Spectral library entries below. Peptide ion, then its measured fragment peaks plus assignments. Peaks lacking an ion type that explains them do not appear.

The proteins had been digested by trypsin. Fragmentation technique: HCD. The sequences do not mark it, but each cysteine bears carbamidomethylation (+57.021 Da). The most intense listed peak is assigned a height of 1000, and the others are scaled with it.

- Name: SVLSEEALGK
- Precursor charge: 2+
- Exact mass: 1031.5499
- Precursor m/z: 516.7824
#MZ,I(rel),ion
143.117,71,LG-CO internal
147.112,34,y1
159.113,1000,a2
171.112,51,LG internal
173.128,43,LS-CO internal
186.123,14,y2-H2O
187.107,408,b2
199.071,11,SE-H2O internal
201.087,14,EA internal
201.123,48,LS internal
204.134,144,y2
217.081,49,SE internal
259.091,10,EE internal
300.191,29,b3
312.119,11,EEA-H2O internal
317.218,117,y3
328.114,15,SEE-H2O internal
330.130,37,EEA internal
346.123,74,SEE internal
388.254,124,y4
417.161,135,SEEA internal
423.734,13,y8++
459.208,16,LSEE internal
499.285,11,y5-H2O
628.334,30,y6-H2O
646.338,122,y6
715.366,12,y7-H2O
733.371,497,y7
828.445,35,y8-H2O
846.456,505,y8
Est. probability: 99%

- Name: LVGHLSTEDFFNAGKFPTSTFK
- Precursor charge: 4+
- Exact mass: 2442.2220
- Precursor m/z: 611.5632
#MZ,I(rel),ion
147.113,243,y1
167.093,137,GH-CO internal
173.129,143,LS-CO internal
185.165,688,a2
186.087,147,NA internal
186.123,215,GK internal
195.088,434,GH internal
201.123,124,LS internal
213.159,224,b2
251.149,107,HL internal
262.118,214,FN internal
294.184,196,y2
308.172,279,GHL internal
379.245,158,a4
404.230,106,AGKF internal
407.240,358,b4
482.263,131,y4
520.323,259,b5
542.294,196,y10++
583.307,121,y5
599.317,340,y11++
662.347,105,y6-H2O
672.853,231,y12++
673.351,319,y12++ M+1
680.360,1000,y6
690.396,131,b7-H2O
737.381,437,y13-H2O++
746.385,140,y13++
803.900,141,y14++
827.430,881,y7
952.472,478,b9
1012.546,389,y9
1083.582,296,y10
1099.542,230,b10
Est. probability: 99%

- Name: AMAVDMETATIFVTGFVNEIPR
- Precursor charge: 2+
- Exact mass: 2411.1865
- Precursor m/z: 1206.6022
#MZ,I(rel),ion
175.090,86,a2
175.119,87,y1
183.112,42,VT-H2O internal
201.122,53,VT internal
203.085,198,b2
211.144,45,IP internal
243.134,39,EI internal
272.172,450,y2
274.121,224,b3
286.137,63,AVD internal
385.255,100,y3
628.347,177,y5
727.406,88,y6
931.497,241,y8
1032.545,565,y9
1131.606,436,y10
1278.684,1000,y11
1391.766,198,y12
1492.801,500,y13
1563.847,239,y14
1664.903,288,y15
Est. probability: 99%